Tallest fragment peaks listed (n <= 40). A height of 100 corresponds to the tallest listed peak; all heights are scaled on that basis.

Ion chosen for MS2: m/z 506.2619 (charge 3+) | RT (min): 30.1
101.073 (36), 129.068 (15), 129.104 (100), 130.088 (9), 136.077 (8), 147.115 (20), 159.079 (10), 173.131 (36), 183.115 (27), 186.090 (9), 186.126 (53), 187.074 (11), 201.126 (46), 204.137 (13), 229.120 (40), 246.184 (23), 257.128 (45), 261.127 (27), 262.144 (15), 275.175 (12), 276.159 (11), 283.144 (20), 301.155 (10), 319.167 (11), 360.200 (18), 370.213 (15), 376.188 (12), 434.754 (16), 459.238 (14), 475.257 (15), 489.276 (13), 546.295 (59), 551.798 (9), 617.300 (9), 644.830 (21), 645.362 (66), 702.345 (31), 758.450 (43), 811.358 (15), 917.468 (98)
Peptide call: LDAN[Deamidated]GKPTTELNDK
Assignment confidence: very high, 98%
Modified residues: deamidation on N4
Precursor mass error: +14.6 ppm
Share of listed intensity explained: 41%
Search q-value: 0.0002
Measured neutral mass: 1515.764 Da
Annotated peaks: [(129.104, "y1-H2O+"), (917.468, "y8+"), (201.126, "a2+"), (229.120, "b2+"), (702.345, "y13++"), (644.830, "y12++"), (147.115, "y1+"), (262.144, "y2+"), (459.238, "y8++"), (489.276, "y4+"), (376.188, "y3+"), (301.155, "int. N[Deamidated]GK"), (130.088, "y1-NH3+"), (551.798, "y10++")]

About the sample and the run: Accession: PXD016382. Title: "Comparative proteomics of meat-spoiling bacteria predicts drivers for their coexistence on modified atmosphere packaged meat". The sample: material: bacterial cells; medium: meat simulation medium; time: exponential growth phase. The digestion used trypsin. The instrument was Q Exactive HF-X, and the fragmentation method was HCD.